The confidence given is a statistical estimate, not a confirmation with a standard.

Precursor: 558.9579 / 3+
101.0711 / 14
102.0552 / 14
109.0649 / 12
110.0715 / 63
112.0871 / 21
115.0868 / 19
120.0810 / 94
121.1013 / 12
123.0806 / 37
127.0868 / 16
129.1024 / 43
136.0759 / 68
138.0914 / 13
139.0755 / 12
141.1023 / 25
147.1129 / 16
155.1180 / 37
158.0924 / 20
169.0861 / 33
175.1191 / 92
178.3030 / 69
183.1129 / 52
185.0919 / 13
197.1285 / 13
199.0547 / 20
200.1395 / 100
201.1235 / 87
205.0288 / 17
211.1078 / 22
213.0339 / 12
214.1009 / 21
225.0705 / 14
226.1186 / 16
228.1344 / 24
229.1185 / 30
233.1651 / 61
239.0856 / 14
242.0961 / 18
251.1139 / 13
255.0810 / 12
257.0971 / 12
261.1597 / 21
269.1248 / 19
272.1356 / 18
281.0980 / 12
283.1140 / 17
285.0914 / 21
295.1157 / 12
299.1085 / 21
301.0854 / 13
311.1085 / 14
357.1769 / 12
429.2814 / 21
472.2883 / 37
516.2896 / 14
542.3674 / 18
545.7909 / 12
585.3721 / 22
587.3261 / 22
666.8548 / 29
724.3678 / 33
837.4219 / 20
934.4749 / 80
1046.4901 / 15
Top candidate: NLDIERPSYANLNR
Assignment confidence: 0.99
Modified residues: none
Elemental formula: C71H115N23O24
Matched intensity: 33%
Cleavages seen: 8 of 13
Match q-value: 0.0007
Protein's organism: Scylla paramamosain
Precursor neutral mass: 1673.852 Da
Marked peaks:
immonium E 102.0552
immonium R-NH3 112.0871
immonium Y 136.0759
y1-NH3 158.0924
y1 175.1191
a2 200.1395
b2-NH3 211.1078
b2 228.1344
y2-NH3 272.1356
y4 516.2896
y9^2+ 545.7909
y5 587.3261
y11^2+ 666.8548
y12^2+ 724.3678
y7 837.4219
y8 934.4749

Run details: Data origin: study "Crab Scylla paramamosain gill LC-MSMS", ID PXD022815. The sample analysed here came from Scylla paramamosain. The digest was prepared with trypsin. These are HCD spectra acquired on Orbitrap Fusion Lumos.